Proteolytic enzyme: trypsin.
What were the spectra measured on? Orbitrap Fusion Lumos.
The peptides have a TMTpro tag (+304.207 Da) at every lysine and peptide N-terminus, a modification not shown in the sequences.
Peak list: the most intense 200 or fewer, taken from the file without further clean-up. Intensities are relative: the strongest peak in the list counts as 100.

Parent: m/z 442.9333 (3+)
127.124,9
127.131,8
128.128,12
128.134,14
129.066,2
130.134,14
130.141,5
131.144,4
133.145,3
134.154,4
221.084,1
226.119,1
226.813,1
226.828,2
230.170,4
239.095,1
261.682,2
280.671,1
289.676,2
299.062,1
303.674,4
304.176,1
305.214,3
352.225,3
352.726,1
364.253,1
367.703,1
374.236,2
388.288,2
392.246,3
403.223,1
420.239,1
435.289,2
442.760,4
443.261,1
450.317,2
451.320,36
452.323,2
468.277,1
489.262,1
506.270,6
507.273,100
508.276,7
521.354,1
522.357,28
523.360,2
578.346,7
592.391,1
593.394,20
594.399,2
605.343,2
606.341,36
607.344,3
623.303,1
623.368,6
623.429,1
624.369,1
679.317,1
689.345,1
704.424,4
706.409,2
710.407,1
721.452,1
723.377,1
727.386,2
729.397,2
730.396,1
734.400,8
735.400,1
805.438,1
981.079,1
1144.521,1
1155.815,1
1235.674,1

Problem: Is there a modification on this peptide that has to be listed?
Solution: Negative.

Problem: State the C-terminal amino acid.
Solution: Lysine (K)

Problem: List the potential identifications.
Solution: SDVQAAK
Confidence: firm
Could also be: none

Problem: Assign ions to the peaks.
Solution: 127.12 (tag reporter); 127.13 (tag reporter); 128.13 (tag reporter); 128.13 (tag reporter); 130.13 (tag reporter); 130.14 (tag reporter); 131.14 (tag reporter); 133.15 (tag reporter); 134.15 (tag reporter); 261.68 (y2 2+); 305.21 (intact tag); 364.25 (a1); 392.25 (b1); 451.32 (y1); 452.32 (y1 13C); 468.28 (y6 2+); 489.26 (b2-H2O); 507.27 (b2); 508.28 (b2 13C); 522.36 (y2); 523.36 (y2 13C); 578.35 (a3); 593.39 (y3); 594.40 (y3 13C); 606.34 (b3); 607.34 (b3 13C); 704.42 (y4-NH3); 706.41 (a4); 721.45 (y4); 734.40 (b4); 735.40 (b4 13C); 805.44 (b5)

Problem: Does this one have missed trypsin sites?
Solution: None present.

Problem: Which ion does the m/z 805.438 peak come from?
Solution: The peak at m/z 805.438 belongs to b5, i.e. the first 5 residues (SDVQA), charge 1+.

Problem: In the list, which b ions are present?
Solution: b1, b2, b3, b4 and b5.

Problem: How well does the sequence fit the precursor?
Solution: Theoretical m/z 442.9339; mass error -1.5 ppm.